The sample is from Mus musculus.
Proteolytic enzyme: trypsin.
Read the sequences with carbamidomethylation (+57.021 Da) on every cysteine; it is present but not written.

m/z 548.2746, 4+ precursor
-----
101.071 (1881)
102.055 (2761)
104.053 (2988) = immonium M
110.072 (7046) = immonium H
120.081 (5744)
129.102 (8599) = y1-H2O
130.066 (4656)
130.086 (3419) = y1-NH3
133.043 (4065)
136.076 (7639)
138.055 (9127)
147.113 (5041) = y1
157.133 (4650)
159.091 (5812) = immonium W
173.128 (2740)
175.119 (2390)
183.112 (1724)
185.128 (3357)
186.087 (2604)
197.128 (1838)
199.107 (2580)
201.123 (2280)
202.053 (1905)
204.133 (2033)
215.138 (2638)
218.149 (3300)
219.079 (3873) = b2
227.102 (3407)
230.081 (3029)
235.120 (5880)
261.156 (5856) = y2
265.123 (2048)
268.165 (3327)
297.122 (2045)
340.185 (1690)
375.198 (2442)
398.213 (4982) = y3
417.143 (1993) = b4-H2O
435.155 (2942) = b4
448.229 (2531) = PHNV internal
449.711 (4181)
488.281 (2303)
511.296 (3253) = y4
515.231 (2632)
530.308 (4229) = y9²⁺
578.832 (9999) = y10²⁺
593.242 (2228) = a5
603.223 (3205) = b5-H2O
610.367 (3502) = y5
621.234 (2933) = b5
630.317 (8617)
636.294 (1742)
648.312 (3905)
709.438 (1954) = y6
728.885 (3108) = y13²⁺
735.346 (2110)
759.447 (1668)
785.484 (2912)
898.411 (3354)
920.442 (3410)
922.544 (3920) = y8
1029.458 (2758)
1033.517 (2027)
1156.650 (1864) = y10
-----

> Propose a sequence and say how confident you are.
AM(+15.99)DTWLNADPHNVVVLHNK (high, 99%)
Probable second peptide in the scan: RPHETGGYMLECLCLGNGK [z=4] - 204.133 -> y2, 375.198 -> y4, 488.281 -> y5, 648.312 -> y6, 898.411 -> b8, 1029.458 -> b9